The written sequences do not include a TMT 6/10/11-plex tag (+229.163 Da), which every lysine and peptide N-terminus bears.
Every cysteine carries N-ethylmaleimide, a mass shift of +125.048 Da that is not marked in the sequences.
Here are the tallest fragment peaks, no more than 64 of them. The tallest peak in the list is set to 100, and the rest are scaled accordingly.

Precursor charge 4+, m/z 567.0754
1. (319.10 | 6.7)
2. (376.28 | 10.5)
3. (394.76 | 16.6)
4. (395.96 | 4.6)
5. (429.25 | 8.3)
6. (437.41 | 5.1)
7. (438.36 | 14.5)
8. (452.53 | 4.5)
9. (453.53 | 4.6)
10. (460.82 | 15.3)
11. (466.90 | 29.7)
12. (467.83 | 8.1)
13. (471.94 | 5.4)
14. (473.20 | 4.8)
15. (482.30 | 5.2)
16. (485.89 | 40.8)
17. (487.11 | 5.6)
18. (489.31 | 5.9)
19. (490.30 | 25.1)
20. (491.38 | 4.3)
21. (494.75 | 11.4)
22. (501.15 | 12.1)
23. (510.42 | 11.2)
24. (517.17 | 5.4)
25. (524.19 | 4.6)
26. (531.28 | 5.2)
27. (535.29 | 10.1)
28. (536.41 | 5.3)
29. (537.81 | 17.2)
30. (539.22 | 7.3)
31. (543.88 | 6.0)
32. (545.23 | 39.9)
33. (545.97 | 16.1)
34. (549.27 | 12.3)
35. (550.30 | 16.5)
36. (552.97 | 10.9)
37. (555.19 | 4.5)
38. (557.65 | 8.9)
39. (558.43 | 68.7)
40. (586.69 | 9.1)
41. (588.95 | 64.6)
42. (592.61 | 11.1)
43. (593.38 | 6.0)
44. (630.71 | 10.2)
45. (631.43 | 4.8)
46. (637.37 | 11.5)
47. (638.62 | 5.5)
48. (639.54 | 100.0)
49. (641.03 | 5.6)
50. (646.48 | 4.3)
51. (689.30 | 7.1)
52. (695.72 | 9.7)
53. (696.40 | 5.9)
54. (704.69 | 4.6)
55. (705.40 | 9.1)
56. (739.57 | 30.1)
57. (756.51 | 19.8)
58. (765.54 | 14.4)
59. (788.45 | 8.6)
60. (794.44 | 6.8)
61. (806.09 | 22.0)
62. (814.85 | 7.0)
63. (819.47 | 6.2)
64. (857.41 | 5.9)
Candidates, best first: {"SSMPGVSLTPPVFVFNK": "99%"}
PTMs: only the fixed ones
Chemical formula: C100[13C]8H171N21[15N]2O27S
Theoretical neutral mass: 2264.2645 Da
Error: +3.5 ppm
Cleavages seen: 9 of 16
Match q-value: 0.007
Order not fixed by the main ion series: S1-M3, P4-G5, S7-L8, P10-F13
What each peak is: 376.28 [y_1] | 490.30 [y_2] | 637.37 [y_3] | 588.95 [y_8++] | 639.54 [y_9++] | 739.57 [y_11++] | 535.29 [b_3] | 689.30 [b_5] | 788.45 [b_6] | 494.75 [b_8++] | 545.23 [b_9++] | 765.54 [b_13++] | 485.89 [b_8-H2O++] | 756.51 [b_13-H2O++] | 806.09 [b_14-H2O++] | 491.38 [y_2 M+1]

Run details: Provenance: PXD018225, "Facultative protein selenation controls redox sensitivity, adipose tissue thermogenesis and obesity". Sample organism: Mus musculus. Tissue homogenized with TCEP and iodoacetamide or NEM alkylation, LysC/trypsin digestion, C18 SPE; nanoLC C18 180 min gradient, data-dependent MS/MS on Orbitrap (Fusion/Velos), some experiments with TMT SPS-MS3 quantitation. The proteins were cleaved with trypsin. Peptides were fragmented with CID and the spectra were recorded on LTQ Orbitrap Velos. Low-resolution MS/MS; allow 0.5 m/z on fragment masses.